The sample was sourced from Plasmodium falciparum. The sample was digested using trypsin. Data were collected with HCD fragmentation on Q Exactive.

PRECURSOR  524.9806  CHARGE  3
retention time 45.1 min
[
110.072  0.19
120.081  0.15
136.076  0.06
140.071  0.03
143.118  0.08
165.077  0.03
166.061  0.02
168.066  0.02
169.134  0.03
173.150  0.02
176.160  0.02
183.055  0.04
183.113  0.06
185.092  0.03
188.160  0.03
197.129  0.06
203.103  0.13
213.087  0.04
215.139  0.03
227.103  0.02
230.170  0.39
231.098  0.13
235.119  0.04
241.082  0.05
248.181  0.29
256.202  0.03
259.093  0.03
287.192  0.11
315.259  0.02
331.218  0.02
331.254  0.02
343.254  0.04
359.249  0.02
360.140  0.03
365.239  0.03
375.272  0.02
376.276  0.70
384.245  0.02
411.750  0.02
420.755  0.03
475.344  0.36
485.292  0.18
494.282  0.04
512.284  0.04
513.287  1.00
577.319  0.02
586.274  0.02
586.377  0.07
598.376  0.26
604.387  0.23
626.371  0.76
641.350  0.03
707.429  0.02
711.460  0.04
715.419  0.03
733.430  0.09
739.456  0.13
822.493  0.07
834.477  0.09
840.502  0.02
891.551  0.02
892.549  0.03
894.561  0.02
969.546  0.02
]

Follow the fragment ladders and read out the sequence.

The precursor's neutral mass is 1571.920 Da, given m/z 524.9806 and charge 3+.

y ions read from the C-terminal end; the starting point is water plus a proton (19.018):
y1 376.276: +357.258 = K(+229.16)
y2 475.344: +99.068 = V
y3 604.387: +129.043 = E
y4 733.430: +129.043 = E
y5 834.477: +101.047 = T
MH+ minus the last y ion: 738.45 = residues left unassigned

Here is the b series, read from the N-terminus and starting from a proton (1.007):
b1 287.192: +286.185 = G with the terminal +229.16
b2 384.245: +97.053 = P
b3 513.287: +129.042 = E
b4 626.371: +113.084 = L/I
b5 739.456: +113.085 = L/I
b6 840.502: +101.046 = T
b7 969.546: +129.044 = E
Spacing between the final b ion and MH+ minus water: 585.37 = residues left unassigned

Matched peptide: [+229.1629]-GPEIITEEVK[+229.1629]. Calculated mass: 1571.918 Da. These steps cannot tell L from I.

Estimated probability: 99%
Ion assignments:
* 197.129 = IT-H2O internal
* 203.103 = TE-CO internal
* 213.087 = TE-H2O internal
* 215.139 = IT internal
* 227.103 = PE internal
* 230.170 = whole tag
* 231.098 = TE internal
* 241.082 = EE-H2O internal
* 259.093 = EE internal
* 287.192 = b1
* 359.249 = y1-NH3
* 360.140 = TEE internal
* 376.276 = y1
* 384.245 = b2
* 475.344 = y2
* 485.292 = a3
* 513.287 = b3
* 586.377 = y3-H2O
* 598.376 = a4
* 604.387 = y3
* 626.371 = b4
* 711.460 = a5
* 715.419 = y4-H2O
* 733.430 = y4
* 739.456 = b5
* 822.493 = b6-H2O
* 834.477 = y5
* 840.502 = b6
* 969.546 = b7